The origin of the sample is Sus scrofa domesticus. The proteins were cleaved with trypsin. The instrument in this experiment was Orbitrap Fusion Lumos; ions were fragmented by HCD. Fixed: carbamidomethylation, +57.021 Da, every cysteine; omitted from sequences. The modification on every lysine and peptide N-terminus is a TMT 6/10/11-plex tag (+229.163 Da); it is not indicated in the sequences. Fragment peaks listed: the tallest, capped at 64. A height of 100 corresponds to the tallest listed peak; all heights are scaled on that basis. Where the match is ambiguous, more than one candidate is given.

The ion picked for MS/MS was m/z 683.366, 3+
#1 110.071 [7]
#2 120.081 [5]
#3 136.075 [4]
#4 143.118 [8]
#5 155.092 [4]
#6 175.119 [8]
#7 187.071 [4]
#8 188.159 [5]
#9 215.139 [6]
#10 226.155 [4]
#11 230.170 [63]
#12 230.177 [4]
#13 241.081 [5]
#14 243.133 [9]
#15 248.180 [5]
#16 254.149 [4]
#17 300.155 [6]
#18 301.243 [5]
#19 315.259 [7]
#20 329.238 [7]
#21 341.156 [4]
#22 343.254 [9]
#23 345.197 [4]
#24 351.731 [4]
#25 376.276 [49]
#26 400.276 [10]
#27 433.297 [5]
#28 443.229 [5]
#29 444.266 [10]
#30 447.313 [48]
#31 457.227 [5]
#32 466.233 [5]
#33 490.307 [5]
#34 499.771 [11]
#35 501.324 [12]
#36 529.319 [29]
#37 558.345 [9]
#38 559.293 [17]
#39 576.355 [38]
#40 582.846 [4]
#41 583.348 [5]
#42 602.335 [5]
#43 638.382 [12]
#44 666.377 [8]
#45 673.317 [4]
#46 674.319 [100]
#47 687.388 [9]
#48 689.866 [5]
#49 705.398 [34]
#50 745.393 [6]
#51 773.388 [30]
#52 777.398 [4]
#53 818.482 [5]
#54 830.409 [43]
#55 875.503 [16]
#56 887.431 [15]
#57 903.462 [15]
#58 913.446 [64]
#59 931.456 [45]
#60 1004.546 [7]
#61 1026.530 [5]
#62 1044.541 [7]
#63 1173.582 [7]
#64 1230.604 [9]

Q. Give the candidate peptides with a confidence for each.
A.
  VDDDVGTIEGLEEAK (prob. 99%)

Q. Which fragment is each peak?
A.
m/z 187.07: internal EG
m/z 215.14: internal TI
m/z 230.17: tag ion
m/z 243.13: internal IE
m/z 300.16: internal IEG
m/z 301.24: a1
m/z 329.24: b1
m/z 376.28: y1
m/z 444.27: b2
m/z 447.31: y2
m/z 558.35: y3-H2O
m/z 559.29: b3
m/z 576.36: y3
m/z 674.32: b4
m/z 687.39: y4-H2O
m/z 705.40: y4
m/z 745.39: a5
m/z 773.39: b5
m/z 818.48: y5
m/z 830.41: b6
m/z 875.50: y6
m/z 903.46: a7
m/z 913.45: b7-H2O
m/z 931.46: b7
m/z 1004.55: y7
m/z 1026.53: b8-H2O
m/z 1044.54: b8
m/z 1173.58: b9
m/z 1230.60: b10

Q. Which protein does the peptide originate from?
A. Myosin-10 (A0A480HB69), residues 1373 to 1387; the same sequence is also encoded elsewhere (other genes: 15).